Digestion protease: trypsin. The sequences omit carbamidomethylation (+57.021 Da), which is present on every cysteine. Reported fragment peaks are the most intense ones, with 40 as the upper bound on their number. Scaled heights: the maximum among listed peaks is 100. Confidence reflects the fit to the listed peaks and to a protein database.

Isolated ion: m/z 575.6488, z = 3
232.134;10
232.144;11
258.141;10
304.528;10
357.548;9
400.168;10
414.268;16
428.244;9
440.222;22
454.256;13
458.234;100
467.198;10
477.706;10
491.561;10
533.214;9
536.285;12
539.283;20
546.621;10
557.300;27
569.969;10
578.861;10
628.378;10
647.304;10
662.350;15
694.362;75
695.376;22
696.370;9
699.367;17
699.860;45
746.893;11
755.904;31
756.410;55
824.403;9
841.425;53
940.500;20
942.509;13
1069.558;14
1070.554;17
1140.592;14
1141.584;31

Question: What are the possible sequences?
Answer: TILGSIAEVFHVPEGR, 99%

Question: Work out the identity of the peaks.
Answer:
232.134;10 unknown
232.144;11 y2
258.141;10 unknown
304.528;10 unknown
357.548;9 unknown
400.168;10 unknown
414.268;16 unknown
428.244;9 unknown
440.222;22 y4-H2O
454.256;13 unknown
458.234;100 y4
467.198;10 unknown
477.706;10 unknown
491.561;10 unknown
533.214;9 unknown
536.285;12 unknown
539.283;20 y5-H2O
546.621;10 unknown
557.300;27 y5
569.969;10 parent-NH3^3+
578.861;10 unknown
628.378;10 unknown
647.304;10 unknown
662.350;15 y12-NH3^2+
694.362;75 y6
695.376;22 unknown
696.370;9 unknown
699.367;17 y13^2+
699.860;45 unknown
746.893;11 y14-H2O^2+
755.904;31 y14^2+
756.410;55 y14^2+ M+1
824.403;9 y7-NH3
841.425;53 y7
940.500;20 y8
942.509;13 unknown
1069.558;14 y9
1070.554;17 y9 M+1
1140.592;14 y10
1141.584;31 unknown

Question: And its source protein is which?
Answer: tRNA (32-2'-O)-methyltransferase regulator THADA (THADA, Q6YHU6), residues 757 to 772.